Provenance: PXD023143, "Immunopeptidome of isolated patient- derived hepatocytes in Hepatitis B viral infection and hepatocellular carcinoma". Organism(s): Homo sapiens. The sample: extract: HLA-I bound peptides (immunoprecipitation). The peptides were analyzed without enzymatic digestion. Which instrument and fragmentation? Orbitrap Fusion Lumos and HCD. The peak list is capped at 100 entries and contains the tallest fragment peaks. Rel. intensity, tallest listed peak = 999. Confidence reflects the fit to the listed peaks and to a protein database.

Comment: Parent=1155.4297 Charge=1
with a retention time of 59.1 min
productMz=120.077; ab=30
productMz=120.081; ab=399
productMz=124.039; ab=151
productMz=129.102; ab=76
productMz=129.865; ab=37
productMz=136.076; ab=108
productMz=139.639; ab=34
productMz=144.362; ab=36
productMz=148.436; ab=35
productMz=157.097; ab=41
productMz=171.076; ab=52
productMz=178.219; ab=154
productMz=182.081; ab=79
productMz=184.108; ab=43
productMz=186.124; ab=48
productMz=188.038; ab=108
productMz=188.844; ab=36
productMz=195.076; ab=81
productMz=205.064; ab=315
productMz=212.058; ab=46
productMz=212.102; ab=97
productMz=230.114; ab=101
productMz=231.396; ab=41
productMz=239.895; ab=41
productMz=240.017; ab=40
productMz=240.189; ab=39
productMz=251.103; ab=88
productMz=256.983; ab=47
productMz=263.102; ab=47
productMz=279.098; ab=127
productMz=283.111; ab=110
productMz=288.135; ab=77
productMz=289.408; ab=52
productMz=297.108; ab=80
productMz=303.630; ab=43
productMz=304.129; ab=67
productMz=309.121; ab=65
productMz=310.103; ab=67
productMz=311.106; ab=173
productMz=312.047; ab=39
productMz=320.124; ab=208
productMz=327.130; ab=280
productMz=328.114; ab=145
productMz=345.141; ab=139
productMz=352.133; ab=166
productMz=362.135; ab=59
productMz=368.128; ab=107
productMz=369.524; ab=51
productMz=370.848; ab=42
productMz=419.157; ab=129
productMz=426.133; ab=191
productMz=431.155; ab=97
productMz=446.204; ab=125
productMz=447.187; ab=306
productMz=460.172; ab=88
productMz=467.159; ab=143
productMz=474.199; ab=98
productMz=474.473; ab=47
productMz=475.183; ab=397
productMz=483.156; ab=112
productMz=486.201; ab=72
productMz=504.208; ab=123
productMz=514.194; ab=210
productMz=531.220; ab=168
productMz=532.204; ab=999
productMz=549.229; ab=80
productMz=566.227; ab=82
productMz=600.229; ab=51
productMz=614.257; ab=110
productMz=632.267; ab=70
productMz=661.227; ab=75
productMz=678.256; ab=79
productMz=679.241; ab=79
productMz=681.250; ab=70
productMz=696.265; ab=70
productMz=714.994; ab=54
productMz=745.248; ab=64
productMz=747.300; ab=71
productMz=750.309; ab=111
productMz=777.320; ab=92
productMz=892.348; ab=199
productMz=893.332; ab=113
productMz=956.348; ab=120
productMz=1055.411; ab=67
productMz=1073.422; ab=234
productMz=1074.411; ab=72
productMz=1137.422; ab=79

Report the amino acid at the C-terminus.
It is tyrosine (Y).

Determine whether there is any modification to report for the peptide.
Yes, modified as follows: oxidation on M6.

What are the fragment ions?
532.20 b5-NH3; 120.08 immonium F; 475.18 b4-NH3; 320.12 int. DFG; 426.13 int. M[Oxidation]YD; 531.22 b5-H2O; 352.13 int. FGM[Oxidation]; 467.16 int. DFGM[Oxidation]; 345.14 b3; 279.10 y2-H2O; 956.35 b8-H2O; 483.16 int. GM[Oxidation]YD; 136.08 immonium Y; 368.13 int. GM[Oxidation]Y; 230.11 b2; 474.20 b4-H2O; 460.17 y3; 549.23 b5; 297.11 y2; 1137.42 precursor-H2O; 679.24 b6-NH3; 182.08 y1; 678.26 b6-H2O; 747.30 y6-CH4SO; 696.27 b6; 632.27 b6-CH4SO; 600.23 y5-CH4SO

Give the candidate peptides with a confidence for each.
QTDFGM[Oxidation]YDY
ID confidence: 0.99